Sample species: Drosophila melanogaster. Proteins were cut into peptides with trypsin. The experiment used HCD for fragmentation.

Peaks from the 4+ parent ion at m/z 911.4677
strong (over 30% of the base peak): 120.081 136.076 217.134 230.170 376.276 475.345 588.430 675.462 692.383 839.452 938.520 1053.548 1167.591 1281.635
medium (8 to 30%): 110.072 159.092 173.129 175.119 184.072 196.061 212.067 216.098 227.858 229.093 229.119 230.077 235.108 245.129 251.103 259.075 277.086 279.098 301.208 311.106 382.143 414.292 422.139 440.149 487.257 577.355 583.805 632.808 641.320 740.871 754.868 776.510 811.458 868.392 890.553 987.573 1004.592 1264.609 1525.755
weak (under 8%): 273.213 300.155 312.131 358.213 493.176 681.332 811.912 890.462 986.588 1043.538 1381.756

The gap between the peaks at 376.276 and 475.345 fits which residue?
Between the peaks lies a gap of 99.069, matching valine (V), for which the residue mass is 99.068.

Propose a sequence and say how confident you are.
(+229.16)-ALYDFVDNNPFIEM(+15.99)YAIDYVNNTSIVK(+229.16) - 0.99

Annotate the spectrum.
120.081 (Imm-F); 136.076 (Imm-Y); 216.098 (internal NT); 217.134 (internal PF-CO); 229.093 (internal NN); 229.119 (internal ID); 230.077 (internal DN); 230.170 (whole tag); 235.108 (internal YA); 245.129 (internal PF); 251.103 (internal YD-CO); 259.075 (internal EM(+15.99)-H2O); 273.213 (a1); 277.086 (internal EM(+15.99)); 279.098 (internal YD); 300.155 (internal AID); 301.208 (b1); 311.106 (internal M(+15.99)Y); 358.213 (internal PFI); 376.276 (y1); 382.143 (internal M(+15.99)YA); 414.292 (b2); 422.139 (internal EM(+15.99)Y-H2O); 440.149 (internal EM(+15.99)Y); 475.345 (y2); 487.257 (internal PFIE); 577.355 (b3); 588.430 (y3); 675.462 (y4); 692.383 (b4); 776.510 (y5); 811.458 (a5); 839.452 (b5); 890.553 (y6); 938.520 (b6); 986.588 (y7-H2O); 987.573 (y7-NH3); 1004.592 (y7); 1053.548 (b7); 1167.591 (b8); 1264.609 (b9-NH3); 1281.635 (b9); 1381.756 (y10); 1525.755 (b11)